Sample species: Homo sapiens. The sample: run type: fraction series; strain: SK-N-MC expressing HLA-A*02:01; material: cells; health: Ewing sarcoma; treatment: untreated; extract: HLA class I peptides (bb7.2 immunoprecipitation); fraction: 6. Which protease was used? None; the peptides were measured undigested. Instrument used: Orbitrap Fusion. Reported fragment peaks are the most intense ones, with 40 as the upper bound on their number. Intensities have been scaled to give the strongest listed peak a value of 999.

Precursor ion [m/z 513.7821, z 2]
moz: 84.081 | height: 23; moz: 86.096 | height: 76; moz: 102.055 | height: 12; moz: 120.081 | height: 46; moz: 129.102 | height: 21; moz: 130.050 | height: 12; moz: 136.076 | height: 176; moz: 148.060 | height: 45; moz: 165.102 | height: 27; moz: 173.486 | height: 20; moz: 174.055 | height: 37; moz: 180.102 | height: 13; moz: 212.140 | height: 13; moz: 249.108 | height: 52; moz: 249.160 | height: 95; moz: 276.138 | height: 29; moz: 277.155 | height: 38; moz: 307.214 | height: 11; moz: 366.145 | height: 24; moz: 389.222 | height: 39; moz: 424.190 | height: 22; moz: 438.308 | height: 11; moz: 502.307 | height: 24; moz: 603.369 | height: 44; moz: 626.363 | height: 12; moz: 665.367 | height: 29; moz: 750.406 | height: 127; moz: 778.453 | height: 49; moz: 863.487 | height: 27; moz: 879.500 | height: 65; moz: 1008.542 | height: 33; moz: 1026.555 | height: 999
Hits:
  YLM(+15.99)KILTE, 0.99
PTMs: oxidation on M3 | Molecular formula: C47H79N9O14S | Theoretical neutral mass: 1025.5467 Da | Matched intensity: 87% | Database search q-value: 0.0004 | Residues whose order the peaks leave open: K4-I5
Ion assignments: 1026.56 [p], 136.08 [imm Y], 750.41 [y6], 249.16 [a2], 86.10 [imm L/I], 879.50 [b7], 249.11 [y2], 778.45 [b6], 148.06 [y1], 603.37 [y5], 389.22 [internal-LM(+15.99)K], 277.16 [b2], 665.37 [b5], 863.49 [y7], 502.31 [internal-LM(+15.99)KI], 84.08 [imm K-17], 424.19 [b3], 102.06 [imm E], 130.05 [y1-18]